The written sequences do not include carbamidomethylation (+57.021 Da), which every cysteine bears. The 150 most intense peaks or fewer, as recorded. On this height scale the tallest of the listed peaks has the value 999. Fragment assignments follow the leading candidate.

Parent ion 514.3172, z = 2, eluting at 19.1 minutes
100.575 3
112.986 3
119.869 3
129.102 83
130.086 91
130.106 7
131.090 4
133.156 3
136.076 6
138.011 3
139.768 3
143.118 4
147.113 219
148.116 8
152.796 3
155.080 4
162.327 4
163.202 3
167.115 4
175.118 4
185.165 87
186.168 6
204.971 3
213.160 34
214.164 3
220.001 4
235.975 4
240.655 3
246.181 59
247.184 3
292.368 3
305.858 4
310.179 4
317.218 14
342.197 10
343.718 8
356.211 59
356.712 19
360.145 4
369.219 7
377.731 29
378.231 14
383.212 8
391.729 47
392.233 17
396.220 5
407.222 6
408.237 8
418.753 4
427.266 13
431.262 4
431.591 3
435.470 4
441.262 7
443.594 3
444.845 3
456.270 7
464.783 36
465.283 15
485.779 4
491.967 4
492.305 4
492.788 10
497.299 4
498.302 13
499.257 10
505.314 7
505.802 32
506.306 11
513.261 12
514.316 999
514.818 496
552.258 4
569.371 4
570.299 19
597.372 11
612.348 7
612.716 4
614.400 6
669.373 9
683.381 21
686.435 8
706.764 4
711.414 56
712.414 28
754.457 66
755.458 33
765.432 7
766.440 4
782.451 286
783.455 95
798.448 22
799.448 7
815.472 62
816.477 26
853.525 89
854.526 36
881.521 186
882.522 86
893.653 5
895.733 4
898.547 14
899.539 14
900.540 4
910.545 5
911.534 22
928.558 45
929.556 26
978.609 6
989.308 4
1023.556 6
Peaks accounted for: 147.113: y1 | 246.181: y2 | 317.218: y3 | 431.262: y4 | 686.435: y6 | 343.718: y6²⁺ | 815.472: y7 | 408.237: y7²⁺ | 928.558: y8 | 464.783: y8²⁺ | 213.160: b2 | 498.302: b4 | 597.372: b5 | 711.414: b6 | 356.211: b6²⁺ | 782.451: b7 | 391.729: b7²⁺ | 881.521: b8 | 441.262: b8²⁺ | 129.102: y1-H2O | 130.086: y1-NH3 | 798.448: y7-NH3 | 910.545: y8-H2O | 911.534: y8-NH3 | 456.270: y8-NH3²⁺ | 765.432: b7-NH3 | 383.212: b7-NH3²⁺ | 185.165: a2 | 754.457: a7 | 853.525: a8 | 505.314: parent-H2O²⁺ | 505.802: parent-NH3²⁺ | 514.316: parent²⁺ | 130.106: y1-H2O 13C | 131.090: y1-NH3 13C | 148.116: y1 13C | 186.168: a2 13C | 214.164: b2 13C | 247.184: y2 13C | 356.712: b6²⁺ 13C | 392.233: b7²⁺ 13C | 465.283: y8²⁺ 13C | 506.306: parent-NH3²⁺ 13C | 514.818: parent²⁺ 13C | 712.414: b6 13C | 755.458: a7 13C | 766.440: b7-NH3 13C | 783.455: b7 13C | 799.448: y7-NH3 13C | 816.477: y7 13C | 854.526: a8 13C | 882.522: b8 13C | 929.556: y8 13C
Leading candidate: VLERVNAVK [very strong, 99%]
Modified residues: none; Elemental formula: C45H82N14O13; Monoisotopic mass: 1026.6186 Da; Precursor error: +1.2 ppm; Explained intensity: 91%; Backbone bonds with an ion: 8 of 8; Protein's organism: Homo sapiens

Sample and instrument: Organism(s): Homo sapiens. Proteolysis was carried out with trypsin. Precursors were fragmented using HCD.